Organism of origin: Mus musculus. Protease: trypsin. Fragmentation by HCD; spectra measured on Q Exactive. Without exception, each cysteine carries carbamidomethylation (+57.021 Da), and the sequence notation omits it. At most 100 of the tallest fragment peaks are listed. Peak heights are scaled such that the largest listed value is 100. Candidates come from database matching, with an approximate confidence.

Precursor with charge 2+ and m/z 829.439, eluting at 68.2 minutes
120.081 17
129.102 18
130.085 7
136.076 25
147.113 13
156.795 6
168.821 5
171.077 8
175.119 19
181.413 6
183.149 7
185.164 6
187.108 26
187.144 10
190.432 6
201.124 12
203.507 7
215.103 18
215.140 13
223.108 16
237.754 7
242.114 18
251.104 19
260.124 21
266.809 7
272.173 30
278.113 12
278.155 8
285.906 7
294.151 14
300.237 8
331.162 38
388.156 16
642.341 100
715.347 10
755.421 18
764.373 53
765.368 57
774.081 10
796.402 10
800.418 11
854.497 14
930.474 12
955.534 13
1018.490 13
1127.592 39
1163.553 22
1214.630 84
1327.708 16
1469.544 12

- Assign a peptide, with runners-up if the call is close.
  STAALSGDTVIPICPR (0.99)

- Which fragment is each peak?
  y1 = 175.119, y2 = 272.173, y5 = 642.341, y6 = 755.421, y7 = 854.497, y8 = 955.534, y10 = 1127.592, y11 = 1214.630, y12 = 1327.708, b3 = 260.124, b4 = 331.162, b2-H2O = 171.077, b3-H2O = 242.114, internal LS = 201.124

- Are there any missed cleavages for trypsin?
  There are none.